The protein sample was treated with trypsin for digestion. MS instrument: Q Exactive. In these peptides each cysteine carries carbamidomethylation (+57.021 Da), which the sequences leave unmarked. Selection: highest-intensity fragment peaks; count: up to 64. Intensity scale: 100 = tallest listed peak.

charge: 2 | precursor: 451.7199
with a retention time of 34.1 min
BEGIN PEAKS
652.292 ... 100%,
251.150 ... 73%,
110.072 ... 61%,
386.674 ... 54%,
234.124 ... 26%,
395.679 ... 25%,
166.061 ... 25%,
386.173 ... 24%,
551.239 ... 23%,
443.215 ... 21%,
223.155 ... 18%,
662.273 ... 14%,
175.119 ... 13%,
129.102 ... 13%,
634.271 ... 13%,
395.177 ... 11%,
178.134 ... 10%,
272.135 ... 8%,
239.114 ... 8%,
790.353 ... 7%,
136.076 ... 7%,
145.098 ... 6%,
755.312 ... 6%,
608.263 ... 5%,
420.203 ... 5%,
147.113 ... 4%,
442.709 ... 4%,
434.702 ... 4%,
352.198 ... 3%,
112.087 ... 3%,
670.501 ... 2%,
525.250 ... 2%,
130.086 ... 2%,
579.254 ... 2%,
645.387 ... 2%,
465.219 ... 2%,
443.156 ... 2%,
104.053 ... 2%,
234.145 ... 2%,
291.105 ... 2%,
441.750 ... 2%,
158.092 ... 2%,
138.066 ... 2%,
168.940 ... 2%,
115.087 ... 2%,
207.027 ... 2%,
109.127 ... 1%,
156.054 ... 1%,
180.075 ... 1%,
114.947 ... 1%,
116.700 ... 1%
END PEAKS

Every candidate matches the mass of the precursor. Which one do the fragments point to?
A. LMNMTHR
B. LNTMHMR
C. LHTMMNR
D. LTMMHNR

C. Matching b and y ions: 2 for A, 3 for B, 7 for C and 2 for D.

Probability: 98%
Ions assigned: 104.053 is imm. M | 110.072 is imm. H | 112.087 is imm. R-NH3 | 158.092 is y1-NH3 | 175.119 is y1 | 223.155 is a2 | 239.114 is int. HT | 251.150 is b2 | 272.135 is y2-NH3 | 352.198 is b3 | 386.173 is y6-H2O^2 | 395.177 is y6^2 | 420.203 is y3 | 551.239 is y4 | 652.292 is y5